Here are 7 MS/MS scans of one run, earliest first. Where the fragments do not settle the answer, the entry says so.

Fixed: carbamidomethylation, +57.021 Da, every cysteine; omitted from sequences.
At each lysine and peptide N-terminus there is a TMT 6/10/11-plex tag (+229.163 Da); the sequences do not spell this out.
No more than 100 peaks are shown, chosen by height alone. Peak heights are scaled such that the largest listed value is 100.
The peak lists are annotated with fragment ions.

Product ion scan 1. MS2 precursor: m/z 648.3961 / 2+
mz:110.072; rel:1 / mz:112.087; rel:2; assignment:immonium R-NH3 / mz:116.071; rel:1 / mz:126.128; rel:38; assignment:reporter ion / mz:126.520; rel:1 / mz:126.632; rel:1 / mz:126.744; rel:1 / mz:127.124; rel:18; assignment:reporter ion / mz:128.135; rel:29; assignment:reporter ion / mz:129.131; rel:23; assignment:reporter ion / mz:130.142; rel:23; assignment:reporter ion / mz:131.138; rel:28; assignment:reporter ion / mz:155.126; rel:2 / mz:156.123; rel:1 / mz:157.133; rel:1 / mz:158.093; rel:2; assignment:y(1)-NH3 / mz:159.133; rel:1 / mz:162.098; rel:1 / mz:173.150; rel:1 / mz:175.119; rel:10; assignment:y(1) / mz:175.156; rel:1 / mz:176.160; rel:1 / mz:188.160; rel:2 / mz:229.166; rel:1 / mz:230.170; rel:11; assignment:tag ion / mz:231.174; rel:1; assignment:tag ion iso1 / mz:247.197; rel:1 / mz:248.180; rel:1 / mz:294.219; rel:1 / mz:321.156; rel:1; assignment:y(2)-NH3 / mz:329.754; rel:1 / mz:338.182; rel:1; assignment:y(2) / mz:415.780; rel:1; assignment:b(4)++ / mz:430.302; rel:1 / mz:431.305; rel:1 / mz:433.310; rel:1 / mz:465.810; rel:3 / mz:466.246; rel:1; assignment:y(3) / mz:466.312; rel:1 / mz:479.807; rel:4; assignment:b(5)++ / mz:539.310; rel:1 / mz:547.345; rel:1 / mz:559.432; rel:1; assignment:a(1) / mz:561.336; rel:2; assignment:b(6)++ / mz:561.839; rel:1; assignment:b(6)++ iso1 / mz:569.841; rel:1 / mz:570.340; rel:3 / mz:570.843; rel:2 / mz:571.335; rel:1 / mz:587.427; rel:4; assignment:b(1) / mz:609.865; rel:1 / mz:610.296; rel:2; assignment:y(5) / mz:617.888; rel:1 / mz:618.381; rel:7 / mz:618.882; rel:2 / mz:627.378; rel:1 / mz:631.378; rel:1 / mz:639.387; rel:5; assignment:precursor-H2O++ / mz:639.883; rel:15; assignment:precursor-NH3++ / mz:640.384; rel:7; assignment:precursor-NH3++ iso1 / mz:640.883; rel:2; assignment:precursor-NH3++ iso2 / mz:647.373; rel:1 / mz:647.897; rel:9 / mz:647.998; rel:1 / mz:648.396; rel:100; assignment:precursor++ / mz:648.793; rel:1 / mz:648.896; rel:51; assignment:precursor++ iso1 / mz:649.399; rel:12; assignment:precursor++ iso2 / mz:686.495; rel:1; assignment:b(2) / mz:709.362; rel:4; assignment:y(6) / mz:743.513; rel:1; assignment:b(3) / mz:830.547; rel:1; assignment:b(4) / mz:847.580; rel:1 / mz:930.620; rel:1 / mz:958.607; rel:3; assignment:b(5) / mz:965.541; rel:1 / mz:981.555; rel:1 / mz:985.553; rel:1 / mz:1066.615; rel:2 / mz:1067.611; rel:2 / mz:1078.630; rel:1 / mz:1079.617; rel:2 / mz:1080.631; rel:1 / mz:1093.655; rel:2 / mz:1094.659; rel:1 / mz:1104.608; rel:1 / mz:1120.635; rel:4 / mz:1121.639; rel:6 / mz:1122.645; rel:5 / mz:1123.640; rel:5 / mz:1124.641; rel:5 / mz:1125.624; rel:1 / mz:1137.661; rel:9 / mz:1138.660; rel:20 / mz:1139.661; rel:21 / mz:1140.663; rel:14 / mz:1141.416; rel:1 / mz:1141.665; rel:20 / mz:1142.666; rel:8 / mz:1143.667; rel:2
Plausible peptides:
1) KVGSQYR | 0.99
Backbone bonds with an ion: 6 of 6
Order not fixed by the main ion series: none

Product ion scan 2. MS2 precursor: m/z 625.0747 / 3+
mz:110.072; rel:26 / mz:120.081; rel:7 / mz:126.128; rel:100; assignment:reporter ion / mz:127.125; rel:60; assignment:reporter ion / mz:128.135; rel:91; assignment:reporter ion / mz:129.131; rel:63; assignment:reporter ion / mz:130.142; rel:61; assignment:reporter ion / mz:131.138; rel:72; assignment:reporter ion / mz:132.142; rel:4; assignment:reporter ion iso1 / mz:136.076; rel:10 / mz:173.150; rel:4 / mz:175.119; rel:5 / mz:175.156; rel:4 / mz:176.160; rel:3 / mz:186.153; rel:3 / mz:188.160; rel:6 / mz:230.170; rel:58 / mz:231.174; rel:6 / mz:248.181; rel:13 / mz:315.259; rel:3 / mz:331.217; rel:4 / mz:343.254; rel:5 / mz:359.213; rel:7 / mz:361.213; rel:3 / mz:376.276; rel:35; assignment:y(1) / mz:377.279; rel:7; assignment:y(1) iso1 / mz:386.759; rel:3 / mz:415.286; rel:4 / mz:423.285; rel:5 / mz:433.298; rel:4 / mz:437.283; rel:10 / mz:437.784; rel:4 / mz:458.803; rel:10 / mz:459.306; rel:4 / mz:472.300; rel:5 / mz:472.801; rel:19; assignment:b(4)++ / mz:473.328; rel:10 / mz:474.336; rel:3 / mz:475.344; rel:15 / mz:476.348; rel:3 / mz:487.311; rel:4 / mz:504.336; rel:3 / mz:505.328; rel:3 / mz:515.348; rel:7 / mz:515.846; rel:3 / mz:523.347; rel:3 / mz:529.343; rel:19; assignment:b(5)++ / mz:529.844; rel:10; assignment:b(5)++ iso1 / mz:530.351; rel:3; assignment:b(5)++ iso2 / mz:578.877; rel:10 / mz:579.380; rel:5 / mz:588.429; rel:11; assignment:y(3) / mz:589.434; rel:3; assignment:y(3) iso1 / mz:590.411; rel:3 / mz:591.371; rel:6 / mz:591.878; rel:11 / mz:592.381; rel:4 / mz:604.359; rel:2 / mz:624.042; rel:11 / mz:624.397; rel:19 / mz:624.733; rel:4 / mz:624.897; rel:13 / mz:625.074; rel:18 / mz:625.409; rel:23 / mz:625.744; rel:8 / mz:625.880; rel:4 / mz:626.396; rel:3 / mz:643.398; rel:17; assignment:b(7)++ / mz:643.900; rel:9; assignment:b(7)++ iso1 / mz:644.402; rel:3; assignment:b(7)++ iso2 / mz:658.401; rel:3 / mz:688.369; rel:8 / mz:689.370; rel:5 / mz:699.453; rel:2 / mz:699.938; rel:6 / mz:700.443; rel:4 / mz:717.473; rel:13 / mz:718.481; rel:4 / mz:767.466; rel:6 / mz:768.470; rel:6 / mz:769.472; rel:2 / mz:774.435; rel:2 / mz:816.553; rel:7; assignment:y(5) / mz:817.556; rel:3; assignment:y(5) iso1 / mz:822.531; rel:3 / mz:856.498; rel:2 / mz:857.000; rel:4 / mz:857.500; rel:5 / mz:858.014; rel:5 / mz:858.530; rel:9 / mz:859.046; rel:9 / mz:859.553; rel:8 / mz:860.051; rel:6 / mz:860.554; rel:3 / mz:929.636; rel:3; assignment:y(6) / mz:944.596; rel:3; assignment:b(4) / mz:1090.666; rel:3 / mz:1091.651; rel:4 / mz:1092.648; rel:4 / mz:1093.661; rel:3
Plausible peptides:
1) DLEKLDLVIK | 0.75

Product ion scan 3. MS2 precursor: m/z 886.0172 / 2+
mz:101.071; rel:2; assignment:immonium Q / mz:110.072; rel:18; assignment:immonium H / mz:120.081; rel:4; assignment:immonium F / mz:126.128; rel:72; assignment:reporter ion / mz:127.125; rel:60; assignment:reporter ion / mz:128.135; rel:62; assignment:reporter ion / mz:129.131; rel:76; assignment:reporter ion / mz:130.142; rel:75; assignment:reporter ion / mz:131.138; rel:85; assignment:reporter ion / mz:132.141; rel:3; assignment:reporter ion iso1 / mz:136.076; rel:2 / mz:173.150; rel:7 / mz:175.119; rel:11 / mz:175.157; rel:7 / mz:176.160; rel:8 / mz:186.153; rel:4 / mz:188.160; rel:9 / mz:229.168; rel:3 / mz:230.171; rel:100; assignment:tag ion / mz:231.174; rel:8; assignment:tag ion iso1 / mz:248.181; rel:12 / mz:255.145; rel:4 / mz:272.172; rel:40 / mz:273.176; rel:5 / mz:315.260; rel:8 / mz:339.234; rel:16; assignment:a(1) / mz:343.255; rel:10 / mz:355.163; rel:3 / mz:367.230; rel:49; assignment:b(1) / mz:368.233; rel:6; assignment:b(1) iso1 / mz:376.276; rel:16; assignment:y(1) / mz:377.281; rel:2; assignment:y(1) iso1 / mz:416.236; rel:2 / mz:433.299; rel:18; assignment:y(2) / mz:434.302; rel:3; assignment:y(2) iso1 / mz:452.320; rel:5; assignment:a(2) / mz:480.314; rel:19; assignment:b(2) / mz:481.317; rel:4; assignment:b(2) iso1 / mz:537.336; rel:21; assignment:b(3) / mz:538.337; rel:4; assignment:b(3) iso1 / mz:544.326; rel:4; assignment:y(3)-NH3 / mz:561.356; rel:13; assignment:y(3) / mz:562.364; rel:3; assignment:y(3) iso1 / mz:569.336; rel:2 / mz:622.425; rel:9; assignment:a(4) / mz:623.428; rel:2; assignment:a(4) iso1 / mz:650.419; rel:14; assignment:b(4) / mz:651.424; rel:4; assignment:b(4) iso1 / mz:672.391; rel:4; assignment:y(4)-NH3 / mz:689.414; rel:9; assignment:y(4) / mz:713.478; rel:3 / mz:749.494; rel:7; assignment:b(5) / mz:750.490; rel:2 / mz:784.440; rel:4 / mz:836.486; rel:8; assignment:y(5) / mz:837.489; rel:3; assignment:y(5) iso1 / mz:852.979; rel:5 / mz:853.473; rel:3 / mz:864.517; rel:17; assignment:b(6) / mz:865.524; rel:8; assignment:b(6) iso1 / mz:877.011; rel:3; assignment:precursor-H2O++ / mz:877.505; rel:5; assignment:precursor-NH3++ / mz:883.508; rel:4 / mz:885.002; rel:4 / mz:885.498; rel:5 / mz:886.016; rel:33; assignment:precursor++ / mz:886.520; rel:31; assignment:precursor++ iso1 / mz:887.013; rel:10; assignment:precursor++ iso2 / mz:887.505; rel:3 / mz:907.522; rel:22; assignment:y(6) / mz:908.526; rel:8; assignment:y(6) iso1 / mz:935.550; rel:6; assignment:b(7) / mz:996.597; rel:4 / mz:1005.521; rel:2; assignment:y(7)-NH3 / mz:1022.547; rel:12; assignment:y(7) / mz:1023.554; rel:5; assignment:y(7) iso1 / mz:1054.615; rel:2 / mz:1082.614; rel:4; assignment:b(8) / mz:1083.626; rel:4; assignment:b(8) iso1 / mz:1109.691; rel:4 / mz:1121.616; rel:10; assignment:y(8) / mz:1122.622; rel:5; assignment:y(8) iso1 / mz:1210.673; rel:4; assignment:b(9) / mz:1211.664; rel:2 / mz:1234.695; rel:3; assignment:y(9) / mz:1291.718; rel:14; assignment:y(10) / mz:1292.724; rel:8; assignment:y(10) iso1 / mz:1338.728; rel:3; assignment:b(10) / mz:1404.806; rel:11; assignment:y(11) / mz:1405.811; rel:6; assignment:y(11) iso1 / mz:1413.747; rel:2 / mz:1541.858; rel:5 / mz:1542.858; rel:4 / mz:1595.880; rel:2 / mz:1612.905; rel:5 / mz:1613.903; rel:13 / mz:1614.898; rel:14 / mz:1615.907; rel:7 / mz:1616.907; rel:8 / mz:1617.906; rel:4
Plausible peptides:
1) HLGIVDAFQQGK | 0.99
Backbone bonds with an ion: 11 of 11
Order not fixed by the main ion series: none

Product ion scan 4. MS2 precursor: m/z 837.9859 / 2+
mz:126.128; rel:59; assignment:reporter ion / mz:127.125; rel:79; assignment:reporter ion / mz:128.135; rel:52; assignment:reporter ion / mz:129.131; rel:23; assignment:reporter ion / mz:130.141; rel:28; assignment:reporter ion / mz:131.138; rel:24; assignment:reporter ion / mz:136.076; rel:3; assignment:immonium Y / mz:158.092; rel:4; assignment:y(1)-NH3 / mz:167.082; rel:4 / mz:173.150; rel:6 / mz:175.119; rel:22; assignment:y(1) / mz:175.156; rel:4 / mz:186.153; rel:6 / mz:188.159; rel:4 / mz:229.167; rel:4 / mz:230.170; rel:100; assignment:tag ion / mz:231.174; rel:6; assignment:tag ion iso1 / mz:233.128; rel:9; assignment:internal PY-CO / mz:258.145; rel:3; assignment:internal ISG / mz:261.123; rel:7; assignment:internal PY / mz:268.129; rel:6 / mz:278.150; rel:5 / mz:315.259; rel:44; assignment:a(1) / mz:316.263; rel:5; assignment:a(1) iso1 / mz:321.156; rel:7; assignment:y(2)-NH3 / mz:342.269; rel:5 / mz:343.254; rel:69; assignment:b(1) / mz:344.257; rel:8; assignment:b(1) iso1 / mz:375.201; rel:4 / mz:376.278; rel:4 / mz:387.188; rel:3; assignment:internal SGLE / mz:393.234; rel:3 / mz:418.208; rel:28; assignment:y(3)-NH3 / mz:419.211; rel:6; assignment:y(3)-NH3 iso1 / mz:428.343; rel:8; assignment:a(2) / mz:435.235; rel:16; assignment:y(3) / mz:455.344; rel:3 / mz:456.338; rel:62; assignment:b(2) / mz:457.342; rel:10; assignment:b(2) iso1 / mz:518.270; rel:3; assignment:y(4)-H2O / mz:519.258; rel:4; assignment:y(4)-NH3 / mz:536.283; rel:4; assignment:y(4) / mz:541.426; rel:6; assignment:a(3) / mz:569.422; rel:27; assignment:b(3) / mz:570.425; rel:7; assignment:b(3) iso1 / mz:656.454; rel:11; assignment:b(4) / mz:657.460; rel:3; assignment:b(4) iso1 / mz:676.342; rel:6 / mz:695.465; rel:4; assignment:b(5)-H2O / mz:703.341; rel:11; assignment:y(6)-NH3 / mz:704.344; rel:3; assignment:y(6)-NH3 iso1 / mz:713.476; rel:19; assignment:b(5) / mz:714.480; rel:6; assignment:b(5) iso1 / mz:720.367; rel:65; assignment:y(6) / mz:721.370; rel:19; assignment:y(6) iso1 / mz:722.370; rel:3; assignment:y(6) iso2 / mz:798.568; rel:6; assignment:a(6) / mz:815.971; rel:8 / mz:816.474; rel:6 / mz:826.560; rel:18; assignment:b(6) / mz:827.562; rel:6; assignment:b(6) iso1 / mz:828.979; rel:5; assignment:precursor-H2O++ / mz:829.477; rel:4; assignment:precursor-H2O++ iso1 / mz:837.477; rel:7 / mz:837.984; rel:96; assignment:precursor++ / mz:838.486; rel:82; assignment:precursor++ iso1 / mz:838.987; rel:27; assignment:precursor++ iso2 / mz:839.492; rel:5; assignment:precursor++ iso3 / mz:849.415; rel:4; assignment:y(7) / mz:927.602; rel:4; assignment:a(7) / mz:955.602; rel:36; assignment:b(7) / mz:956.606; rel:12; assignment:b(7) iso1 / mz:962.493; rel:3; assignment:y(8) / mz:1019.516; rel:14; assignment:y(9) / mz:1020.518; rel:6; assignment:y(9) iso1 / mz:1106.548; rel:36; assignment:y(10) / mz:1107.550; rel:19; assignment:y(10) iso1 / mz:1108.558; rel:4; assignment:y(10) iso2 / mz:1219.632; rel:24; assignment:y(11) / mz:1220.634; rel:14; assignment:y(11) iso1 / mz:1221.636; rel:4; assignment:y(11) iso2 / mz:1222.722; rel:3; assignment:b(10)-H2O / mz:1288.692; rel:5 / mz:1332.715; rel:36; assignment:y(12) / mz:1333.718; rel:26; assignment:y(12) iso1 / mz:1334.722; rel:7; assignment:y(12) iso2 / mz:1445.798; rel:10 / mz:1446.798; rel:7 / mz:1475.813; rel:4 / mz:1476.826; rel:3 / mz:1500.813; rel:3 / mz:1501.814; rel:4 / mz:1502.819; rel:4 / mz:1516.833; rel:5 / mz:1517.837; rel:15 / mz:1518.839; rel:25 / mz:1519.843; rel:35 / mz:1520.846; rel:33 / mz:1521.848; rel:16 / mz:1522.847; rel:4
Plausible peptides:
1) ILISGLEPSTPYR | 0.99
Backbone bonds with an ion: 10 of 12
Order not fixed by the main ion series: P8-S9, P11-Y12

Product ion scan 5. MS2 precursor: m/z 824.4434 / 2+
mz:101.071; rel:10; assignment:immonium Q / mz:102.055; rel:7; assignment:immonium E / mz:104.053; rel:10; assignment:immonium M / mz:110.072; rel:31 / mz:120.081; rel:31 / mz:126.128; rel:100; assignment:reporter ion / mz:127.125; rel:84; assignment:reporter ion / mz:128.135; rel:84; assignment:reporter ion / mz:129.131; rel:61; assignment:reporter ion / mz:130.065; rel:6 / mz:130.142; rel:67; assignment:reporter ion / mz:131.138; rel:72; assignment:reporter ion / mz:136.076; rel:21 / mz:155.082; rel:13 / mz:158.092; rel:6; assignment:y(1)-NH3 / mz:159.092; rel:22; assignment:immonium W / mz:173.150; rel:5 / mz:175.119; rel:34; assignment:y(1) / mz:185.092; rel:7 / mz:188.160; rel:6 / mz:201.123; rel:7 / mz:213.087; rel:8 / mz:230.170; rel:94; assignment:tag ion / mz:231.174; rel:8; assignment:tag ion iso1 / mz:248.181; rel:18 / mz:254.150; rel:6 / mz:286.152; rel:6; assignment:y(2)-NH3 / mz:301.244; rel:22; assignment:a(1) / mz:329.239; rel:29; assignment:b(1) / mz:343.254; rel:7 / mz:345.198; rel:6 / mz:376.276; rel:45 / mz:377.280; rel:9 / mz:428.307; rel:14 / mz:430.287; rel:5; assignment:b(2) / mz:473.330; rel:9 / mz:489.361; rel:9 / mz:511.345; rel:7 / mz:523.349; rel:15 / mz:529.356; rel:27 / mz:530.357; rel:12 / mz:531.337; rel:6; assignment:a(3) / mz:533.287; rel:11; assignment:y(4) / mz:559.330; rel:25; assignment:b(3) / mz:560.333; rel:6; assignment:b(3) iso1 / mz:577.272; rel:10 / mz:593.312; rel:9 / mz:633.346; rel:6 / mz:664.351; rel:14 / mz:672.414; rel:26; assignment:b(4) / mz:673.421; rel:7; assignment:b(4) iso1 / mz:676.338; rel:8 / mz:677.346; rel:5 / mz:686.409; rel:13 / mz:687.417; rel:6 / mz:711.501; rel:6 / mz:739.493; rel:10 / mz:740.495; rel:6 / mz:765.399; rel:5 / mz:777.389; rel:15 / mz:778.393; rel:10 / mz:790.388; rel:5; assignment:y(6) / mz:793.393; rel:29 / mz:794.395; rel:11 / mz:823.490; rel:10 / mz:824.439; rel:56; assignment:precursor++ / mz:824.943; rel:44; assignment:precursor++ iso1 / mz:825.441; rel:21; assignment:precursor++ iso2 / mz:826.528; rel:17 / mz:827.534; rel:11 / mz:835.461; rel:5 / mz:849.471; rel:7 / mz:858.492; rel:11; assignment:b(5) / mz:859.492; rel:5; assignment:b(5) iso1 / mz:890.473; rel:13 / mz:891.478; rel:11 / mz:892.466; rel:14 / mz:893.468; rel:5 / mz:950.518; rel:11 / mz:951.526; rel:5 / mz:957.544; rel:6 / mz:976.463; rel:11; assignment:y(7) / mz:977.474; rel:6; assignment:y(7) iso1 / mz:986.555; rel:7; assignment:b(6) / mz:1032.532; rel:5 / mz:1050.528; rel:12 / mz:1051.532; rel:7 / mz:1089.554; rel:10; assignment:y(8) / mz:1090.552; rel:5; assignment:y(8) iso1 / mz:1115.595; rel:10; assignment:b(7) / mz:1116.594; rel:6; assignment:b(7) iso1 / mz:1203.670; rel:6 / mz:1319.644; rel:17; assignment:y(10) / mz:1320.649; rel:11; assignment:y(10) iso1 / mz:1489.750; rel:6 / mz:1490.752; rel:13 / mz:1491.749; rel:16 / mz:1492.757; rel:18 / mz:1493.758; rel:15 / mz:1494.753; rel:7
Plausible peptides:
1) VTEIWQEVMQR | 0.99
Backbone bonds with an ion: 8 of 10
Order not fixed by the main ion series: V8-Q10

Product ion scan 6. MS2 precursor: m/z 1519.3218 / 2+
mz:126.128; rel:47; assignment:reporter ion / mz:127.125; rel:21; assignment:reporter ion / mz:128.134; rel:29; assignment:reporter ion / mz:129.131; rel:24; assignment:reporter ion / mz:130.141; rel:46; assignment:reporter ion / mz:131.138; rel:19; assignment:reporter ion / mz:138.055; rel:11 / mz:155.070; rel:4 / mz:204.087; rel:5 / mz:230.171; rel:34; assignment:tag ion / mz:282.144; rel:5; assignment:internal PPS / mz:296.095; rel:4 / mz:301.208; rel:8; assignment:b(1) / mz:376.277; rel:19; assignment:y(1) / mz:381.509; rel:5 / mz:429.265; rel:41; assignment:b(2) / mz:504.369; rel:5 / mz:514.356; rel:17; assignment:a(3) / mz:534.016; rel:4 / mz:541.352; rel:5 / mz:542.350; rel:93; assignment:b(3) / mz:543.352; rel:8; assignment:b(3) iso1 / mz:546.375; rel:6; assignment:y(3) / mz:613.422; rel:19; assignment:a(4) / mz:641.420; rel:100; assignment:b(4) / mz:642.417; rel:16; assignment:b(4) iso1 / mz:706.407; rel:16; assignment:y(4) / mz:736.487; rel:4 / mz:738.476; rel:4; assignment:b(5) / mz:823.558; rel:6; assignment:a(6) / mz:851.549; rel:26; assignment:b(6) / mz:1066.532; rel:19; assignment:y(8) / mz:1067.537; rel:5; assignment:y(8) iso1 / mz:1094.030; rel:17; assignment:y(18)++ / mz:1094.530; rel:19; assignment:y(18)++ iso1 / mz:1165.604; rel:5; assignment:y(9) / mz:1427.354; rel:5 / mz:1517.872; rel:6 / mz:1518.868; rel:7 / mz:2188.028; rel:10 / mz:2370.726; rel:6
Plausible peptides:
1) AQLVPLPPSTYVEFTVSGTDCVAK | 0.90
Backbone bonds with an ion: 11 of 23
Order not fixed by the main ion series: P7-T15, S17-D20, V22-A23

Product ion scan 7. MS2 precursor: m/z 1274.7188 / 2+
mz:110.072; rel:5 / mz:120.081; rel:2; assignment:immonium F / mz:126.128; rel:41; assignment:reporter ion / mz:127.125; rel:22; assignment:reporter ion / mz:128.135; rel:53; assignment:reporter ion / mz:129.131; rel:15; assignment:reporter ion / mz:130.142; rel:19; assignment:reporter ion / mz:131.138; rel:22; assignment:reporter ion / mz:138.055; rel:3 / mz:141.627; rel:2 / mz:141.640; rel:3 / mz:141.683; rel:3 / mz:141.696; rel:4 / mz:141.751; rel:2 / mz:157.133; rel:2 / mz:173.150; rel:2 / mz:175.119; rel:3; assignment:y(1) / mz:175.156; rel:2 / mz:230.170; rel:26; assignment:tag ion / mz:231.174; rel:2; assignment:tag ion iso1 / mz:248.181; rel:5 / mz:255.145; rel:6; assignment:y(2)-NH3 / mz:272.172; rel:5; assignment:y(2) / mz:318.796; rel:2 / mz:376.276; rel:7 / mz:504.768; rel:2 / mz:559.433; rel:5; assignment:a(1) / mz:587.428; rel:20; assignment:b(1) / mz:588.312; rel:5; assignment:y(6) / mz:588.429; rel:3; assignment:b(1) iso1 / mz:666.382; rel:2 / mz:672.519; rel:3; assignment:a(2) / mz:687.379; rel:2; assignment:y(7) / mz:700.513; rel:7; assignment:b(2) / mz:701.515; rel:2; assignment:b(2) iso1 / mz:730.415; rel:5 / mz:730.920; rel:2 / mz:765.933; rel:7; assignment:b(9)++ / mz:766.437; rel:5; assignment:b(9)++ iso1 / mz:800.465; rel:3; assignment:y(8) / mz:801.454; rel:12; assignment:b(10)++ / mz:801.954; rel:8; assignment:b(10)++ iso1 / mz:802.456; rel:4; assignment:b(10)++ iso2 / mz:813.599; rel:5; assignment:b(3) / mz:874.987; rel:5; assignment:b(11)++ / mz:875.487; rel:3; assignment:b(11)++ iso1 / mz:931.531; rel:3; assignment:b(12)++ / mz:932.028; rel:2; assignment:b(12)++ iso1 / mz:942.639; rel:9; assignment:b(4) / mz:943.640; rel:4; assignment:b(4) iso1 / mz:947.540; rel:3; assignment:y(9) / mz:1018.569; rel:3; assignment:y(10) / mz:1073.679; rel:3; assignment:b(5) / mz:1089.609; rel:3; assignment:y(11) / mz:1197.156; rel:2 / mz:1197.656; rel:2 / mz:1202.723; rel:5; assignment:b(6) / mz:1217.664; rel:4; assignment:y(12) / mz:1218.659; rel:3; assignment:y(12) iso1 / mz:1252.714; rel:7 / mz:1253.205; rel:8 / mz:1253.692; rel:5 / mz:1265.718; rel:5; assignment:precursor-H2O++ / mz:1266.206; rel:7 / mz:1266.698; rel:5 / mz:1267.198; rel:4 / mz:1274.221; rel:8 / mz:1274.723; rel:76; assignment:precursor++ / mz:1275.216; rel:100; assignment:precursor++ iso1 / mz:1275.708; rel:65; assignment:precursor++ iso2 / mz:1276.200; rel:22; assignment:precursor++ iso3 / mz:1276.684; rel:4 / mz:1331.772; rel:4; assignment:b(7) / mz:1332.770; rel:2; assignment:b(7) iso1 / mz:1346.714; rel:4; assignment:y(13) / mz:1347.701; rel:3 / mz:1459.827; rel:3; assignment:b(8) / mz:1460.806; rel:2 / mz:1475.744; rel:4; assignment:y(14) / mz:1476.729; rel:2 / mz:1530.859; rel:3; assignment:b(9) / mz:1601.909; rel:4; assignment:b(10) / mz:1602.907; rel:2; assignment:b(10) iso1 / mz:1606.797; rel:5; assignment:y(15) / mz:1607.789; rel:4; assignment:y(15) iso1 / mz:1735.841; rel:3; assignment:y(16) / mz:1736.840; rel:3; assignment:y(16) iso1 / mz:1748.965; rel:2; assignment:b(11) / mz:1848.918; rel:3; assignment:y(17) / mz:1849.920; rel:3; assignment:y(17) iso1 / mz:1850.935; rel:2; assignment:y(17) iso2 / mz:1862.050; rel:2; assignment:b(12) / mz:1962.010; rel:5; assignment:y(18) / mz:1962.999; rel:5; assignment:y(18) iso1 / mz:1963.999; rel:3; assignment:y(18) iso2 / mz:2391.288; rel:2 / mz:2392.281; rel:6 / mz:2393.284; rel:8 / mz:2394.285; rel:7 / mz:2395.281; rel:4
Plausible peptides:
1) KLLEMEEQAAFLVGSATPR | 0.99
Backbone bonds with an ion: 15 of 18
Order not fixed by the main ion series: G14-T17

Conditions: The sample was obtained from Homo sapiens. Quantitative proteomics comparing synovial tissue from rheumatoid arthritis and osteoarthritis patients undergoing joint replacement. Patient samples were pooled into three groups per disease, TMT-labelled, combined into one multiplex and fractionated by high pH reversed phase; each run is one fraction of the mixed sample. Sample conditions: run type: fraction series; material: synovial tissue; mixed groups: rheumatoid arthritis pools and osteoarthritis pools; extract: high pH reversed-phase peptide fraction. Enzyme used for proteolysis: trypsin. Precursors were fragmented using HCD; instrument: Q Exactive.